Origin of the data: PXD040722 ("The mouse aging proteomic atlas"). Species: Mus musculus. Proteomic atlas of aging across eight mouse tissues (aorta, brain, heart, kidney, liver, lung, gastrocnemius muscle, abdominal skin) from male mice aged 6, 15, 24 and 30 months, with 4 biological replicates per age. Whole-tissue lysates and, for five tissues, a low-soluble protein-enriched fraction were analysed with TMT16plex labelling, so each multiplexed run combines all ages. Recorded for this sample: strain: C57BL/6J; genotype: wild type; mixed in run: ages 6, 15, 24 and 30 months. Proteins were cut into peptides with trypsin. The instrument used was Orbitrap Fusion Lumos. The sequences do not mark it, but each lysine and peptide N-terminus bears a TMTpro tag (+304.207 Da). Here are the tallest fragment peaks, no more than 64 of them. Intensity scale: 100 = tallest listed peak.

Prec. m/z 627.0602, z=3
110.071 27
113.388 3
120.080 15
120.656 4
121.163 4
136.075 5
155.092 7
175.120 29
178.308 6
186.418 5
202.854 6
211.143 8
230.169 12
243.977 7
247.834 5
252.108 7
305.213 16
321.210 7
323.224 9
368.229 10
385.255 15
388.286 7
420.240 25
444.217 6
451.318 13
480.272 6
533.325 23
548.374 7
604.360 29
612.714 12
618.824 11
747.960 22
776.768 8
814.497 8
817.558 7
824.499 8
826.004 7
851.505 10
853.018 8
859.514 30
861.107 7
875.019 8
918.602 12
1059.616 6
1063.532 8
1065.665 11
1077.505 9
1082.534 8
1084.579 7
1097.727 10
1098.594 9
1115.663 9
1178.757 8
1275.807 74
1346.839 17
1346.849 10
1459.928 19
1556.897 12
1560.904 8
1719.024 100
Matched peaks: 1275.807 [y8], 604.360 [b3], 175.120 [y1], 420.240 [b1], 533.325 [b2], 747.960 [b8++], 1459.928 [y10], 305.213 [cleaved tag], 120.080 [immonium F], 385.255 [y3], 918.602 [y5], 1065.665 [y6], 1346.849 [y9], 368.229 [y3-NH3], 1178.757 [y7], 211.143 [PL internal], 814.497 [b5], 817.558 [y4]
Best hit: DIAPLFTKPLR [secure, 99%]
Mods: only the fixed ones; Elemental formula: C76[13C]14H149N17[15N]4O21; Calculated mass: 1878.1588 Da; Precursor error: -0.0 ppm; Cleavages seen: 9 of 10; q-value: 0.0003; Order not fixed by the main ion series: P9-L10